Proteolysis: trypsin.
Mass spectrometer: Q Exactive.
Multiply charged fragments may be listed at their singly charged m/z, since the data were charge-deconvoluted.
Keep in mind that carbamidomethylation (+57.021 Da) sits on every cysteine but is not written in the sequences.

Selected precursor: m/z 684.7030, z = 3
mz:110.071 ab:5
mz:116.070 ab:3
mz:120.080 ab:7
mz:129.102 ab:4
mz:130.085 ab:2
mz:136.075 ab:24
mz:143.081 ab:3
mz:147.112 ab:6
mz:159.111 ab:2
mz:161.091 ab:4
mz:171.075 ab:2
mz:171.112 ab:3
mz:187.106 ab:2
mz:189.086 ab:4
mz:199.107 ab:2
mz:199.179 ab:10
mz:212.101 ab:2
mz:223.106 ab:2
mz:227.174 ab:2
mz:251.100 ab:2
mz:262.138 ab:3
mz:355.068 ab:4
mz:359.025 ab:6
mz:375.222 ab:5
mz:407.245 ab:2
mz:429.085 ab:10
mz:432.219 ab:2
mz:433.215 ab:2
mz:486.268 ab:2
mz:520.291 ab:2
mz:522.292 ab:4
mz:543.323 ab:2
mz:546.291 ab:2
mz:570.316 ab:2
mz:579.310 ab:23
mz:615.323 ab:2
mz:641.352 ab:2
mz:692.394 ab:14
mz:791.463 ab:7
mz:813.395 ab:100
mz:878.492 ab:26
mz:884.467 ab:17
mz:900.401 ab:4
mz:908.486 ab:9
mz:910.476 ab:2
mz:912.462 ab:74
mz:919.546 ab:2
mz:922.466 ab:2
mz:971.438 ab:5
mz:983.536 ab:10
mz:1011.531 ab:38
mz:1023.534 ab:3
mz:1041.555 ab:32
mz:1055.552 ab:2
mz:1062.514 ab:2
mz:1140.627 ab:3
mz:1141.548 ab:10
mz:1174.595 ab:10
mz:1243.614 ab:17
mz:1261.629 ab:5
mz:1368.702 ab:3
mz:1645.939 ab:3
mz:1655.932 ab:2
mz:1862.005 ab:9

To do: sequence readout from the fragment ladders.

The precursor at m/z 684.7030, charge 3+, has a neutral mass of 2051.087 Da.

y ladder from the C-terminus, baseline water + proton = 19.018:
y1 147.112: +128.094 = K
y2 262.138: +115.026 = D
y3 375.222: +113.084 = L/I
y4 522.292: +147.070 = F
y5 579.310: +57.018 = G
y6 692.394: +113.084 = L/I
y7 791.463: +99.069 = V
y8 878.492: +87.029 = S
y9 1041.555: +163.063 = Y
y10 1140.627: +99.072 = V
Difference between MH+ and the last y ion: 911.47 = a gap that this step does not resolve

The b ions, taken from the N-terminus, build up from a proton (1.007):
b? 407.245: +406.238 = a gap that this step does not resolve
b? 570.316: +163.071 = Y
b? 641.352: +71.036 = A
b? 813.395: +172.043 = a gap that fits D + G (order open)
b? 912.462: +99.067 = V
b? 1011.531: +99.069 = V
b? 1174.595: +163.064 = Y
b? 1261.629: +87.034 = S

Sequence with mass gaps: <406.238>YA<172.043>VVYSVLGFLDK. L = Leu or Ile.

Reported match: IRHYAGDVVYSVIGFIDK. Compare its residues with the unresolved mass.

406.238 Da is IRH, whose residues add up to 406.244.
172.043 Da is GD, whose residues add up to 172.048.
Calculated mass 2051.084 Da; observed 2051.087 Da.

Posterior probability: 0.99
Annotated peaks:
110.071 immonium H
120.080 immonium F
129.102 y1-H2O
130.085 y1-NH3
136.075 immonium Y
147.112 y1
159.111 int SV-CO
171.112 int IG
187.106 int SV
223.106 int YS-CO
251.100 int YS
262.138 y2
375.222 y3
407.245 b3
522.292 y4
570.316 b4
579.310 y5
641.352 b5
692.394 y6
791.463 y7
813.395 b7
878.492 y8
884.467 a8
912.462 b8
983.536 a9
1011.531 b9
1041.555 y9
1140.627 y10
1174.595 b10
1243.614 b11-H2O
1261.629 b11